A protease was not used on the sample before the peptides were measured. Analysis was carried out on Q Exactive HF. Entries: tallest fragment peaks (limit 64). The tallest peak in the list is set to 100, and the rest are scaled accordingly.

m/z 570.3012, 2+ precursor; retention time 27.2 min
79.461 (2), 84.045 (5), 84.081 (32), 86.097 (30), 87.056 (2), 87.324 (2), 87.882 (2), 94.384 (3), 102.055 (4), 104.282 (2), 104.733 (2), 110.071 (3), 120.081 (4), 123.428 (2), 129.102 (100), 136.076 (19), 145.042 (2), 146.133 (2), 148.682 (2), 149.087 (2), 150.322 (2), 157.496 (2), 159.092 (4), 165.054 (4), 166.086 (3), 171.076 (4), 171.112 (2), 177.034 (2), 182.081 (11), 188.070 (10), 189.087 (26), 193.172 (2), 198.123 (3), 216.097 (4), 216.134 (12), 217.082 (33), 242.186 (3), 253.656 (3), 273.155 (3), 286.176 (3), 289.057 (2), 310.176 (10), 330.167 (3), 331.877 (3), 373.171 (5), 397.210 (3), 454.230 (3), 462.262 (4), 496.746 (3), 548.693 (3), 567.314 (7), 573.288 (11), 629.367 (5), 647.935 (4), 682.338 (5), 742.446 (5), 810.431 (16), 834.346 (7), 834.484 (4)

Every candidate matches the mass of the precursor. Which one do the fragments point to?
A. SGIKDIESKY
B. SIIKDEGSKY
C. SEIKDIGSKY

(C)

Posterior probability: 0.99
Peak labels:
y1 182.081
y2 310.176
y3 397.210
y4 454.230
y5 567.314
y6 682.338
y7 810.431
y8++ 462.262
b2 217.082
b3 330.167
b5 573.288
a2 189.087
GSK internal 273.155
DIGS internal 373.171
imm. E-H2O 84.045
imm. K-NH3 84.081
imm. L/I 86.097
imm. E 102.055
imm. Y 136.076